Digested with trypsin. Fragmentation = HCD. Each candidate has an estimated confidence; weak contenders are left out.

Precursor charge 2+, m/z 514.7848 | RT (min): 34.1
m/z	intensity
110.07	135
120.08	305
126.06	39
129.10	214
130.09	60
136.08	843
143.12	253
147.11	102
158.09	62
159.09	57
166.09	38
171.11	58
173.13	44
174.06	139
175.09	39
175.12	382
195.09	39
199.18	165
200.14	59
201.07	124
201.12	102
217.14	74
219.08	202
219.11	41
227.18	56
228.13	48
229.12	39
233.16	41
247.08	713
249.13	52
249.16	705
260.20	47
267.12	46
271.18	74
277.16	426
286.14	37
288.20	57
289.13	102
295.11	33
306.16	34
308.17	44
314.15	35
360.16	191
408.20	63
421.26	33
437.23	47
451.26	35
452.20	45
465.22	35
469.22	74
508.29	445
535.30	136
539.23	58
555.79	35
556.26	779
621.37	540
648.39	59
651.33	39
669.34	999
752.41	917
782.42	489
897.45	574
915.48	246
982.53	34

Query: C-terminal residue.
The residue is arginine (R).

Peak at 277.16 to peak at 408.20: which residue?
Spacing 131.04 -> methionine (M), residue mass 131.04.

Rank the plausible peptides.
LYMLGYIR
Estimated confidence: secure, 99%

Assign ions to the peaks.
136.08 [immonium Y] | 158.09 [y1-NH3] | 175.12 [y1] | 249.16 [a2] | 271.18 [y2-NH3] | 277.16 [b2] | 288.20 [y2] | 408.20 [b3] | 508.29 [y4] | 621.37 [y5] | 752.41 [y6] | 915.48 [y7]
Likely interfering peptide: MDILSYMR (2+, m/z 514.75): 247.08 [b2] | 306.16 [y2] | 360.16 [b3] | 469.22 [y3] | 556.26 [y4] | 669.34 [y5] | 782.42 [y6] | 897.45 [y7]